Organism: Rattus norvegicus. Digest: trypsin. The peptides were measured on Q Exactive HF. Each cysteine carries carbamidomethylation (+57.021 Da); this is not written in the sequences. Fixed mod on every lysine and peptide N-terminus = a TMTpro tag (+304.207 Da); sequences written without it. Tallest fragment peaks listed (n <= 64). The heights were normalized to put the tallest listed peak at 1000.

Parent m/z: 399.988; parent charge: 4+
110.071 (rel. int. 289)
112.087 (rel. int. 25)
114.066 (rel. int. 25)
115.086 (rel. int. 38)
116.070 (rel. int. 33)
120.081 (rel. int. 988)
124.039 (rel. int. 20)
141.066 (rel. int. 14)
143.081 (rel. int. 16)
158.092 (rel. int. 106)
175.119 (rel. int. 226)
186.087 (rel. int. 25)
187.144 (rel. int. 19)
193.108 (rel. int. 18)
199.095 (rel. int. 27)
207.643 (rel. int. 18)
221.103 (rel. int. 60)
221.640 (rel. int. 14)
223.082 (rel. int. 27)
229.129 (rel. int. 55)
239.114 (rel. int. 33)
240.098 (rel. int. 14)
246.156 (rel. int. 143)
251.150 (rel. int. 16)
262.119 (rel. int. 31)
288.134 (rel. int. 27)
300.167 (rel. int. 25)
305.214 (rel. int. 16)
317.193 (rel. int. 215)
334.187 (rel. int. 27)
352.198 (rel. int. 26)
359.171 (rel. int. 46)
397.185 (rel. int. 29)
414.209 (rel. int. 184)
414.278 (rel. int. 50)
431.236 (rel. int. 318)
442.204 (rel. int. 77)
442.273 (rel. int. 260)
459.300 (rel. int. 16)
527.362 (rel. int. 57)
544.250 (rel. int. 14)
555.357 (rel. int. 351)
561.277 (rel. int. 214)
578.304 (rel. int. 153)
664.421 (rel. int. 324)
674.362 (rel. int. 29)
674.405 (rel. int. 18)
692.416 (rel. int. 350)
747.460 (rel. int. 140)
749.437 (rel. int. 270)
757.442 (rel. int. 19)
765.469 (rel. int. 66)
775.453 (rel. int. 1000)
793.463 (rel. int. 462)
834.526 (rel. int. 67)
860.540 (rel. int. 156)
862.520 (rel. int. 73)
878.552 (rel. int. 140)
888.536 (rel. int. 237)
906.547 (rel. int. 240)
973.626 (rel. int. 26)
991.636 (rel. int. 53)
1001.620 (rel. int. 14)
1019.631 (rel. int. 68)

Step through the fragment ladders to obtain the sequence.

Neutral mass 1595.923 Da (precursor m/z 399.988, 4+).

For the y series, read from the C-terminus and start from water plus a proton (19.018):
y1 175.119: +156.101 = R
y2 246.156: +71.037 = A
y3 317.193: +71.037 = A
y4 431.236: +114.043 = N
y5 578.304: +147.068 = F
Spacing between the final y ion and MH+: 1018.63 = a gap of unknown composition

The b ions, taken from the N-terminus, build up from a proton (1.007):
b1 442.273: +441.266 = H with the terminal +304.21
b2 555.357: +113.084 = L/I
b3 692.416: +137.059 = H
b4 793.463: +101.047 = T
b5 906.547: +113.084 = L/I
b6 1019.631: +113.084 = L/I

Peptide match HLHTLIFNAAR; calc. mass 1595.922 Da. Note that the steps do not separate L from I.

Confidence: 99%
Peak identities: 110.071 (H immonium) | 112.087 (R-NH3 immonium) | 115.086 (internal AA-CO) | 120.081 (F immonium) | 143.081 (internal AA) | 158.092 (y1-NH3) | 175.119 (y1) | 186.087 (internal NA) | 221.103 (internal HT-H2O) | 221.640 (b1^2) | 229.129 (y2-NH3) | 239.114 (internal HT) | 246.156 (y2) | 251.150 (internal LH) | 262.119 (internal FN) | 300.167 (y3-NH3) | 305.214 (intact tag) | 317.193 (y3) | 334.187 (internal LHT-H2O) | 352.198 (internal LHT) | 414.209 (y4-NH3) | 414.278 (a1) | 431.236 (y4) | 442.273 (b1) | 527.362 (a2) | 555.357 (b2) | 561.277 (y5-NH3) | 578.304 (y5) | 664.421 (a3) | 674.362 (y6-NH3) | 674.405 (b3-H2O) | 692.416 (b3) | 765.469 (a4) | 775.453 (b4-H2O) | 793.463 (b4) | 878.552 (a5) | 888.536 (b5-H2O) | 906.547 (b5) | 991.636 (a6) | 1001.620 (b6-H2O) | 1019.631 (b6)